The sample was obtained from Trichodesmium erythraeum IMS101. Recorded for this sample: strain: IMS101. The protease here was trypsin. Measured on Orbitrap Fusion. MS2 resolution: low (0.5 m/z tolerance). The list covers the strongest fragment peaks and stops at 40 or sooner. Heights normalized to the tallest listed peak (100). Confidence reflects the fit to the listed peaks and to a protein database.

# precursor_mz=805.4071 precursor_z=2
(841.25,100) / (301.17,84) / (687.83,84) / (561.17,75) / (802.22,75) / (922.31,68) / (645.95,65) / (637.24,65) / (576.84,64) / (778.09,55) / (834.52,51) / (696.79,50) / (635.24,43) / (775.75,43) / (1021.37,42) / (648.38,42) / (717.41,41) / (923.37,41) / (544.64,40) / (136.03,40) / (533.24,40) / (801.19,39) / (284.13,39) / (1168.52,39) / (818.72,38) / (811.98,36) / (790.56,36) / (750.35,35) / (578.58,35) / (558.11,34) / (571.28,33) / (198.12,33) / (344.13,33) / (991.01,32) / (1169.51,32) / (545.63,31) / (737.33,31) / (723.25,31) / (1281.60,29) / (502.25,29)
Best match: ASGIIFVGDAEQSTSK
How sure: good, 90%
PTMs: none | Theoretical neutral mass: 1608.7995 Da | Precursor error: +0.1 ppm | Protein: OstA-like protein (Tery_3195, Q10ZK5) | Protein positions: 327-342 | Organism: Trichodesmium erythraeum | Measured neutral mass: 1608.800 Da | Residues the ladder does not order: A1-I4, G8-D9, A10-K16
Assignments: 922.31 y(9), 1021.37 y(10), 923.37 y(9) isotope, 1168.52 y(11), 750.35 y(7), 571.28 b(6)-H2O, 1169.51 y(11) isotope, 1281.60 y(12), 502.25 y(10)-H2O++